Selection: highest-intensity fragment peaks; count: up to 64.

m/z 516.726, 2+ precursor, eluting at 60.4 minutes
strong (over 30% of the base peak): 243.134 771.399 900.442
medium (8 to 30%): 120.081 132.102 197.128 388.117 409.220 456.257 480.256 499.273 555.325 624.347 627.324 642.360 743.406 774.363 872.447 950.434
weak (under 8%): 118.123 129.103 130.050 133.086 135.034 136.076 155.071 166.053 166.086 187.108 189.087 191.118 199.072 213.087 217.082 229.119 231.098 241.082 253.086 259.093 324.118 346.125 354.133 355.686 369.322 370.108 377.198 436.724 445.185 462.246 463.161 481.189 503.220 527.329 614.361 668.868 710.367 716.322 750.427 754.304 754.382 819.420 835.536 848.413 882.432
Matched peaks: 166.086 y1 +F, 409.220 y3 +SR, 480.256 y4 +A, 627.324 y5 +F, 774.363 y6 +M(ox), 259.093 b2 +EE, 462.246 y4-H2O, 710.367 y6-CH4SO, 241.082 b2-H2O, 388.117 b3-H2O, 231.098 a2, 120.081 imm F
Call: EEM(ox)FASRF
Confidence: 0.99
Formula: C45H65N11O15S
Intensity explained: 19%
Backbone bonds with an ion: 5 of 7
Residues the ladder does not order: S6-R7

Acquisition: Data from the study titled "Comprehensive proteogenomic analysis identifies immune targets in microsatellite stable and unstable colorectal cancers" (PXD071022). The analysed material came from Homo sapiens. Sample conditions: material: primary tumor tissue (rectum); clinical group: rectum adenocarcinoma; extract: HLA class I peptides (W6/32 immunoprecipitation). These are peptides measured without any protease digest. Instrument used: Orbitrap Ascend.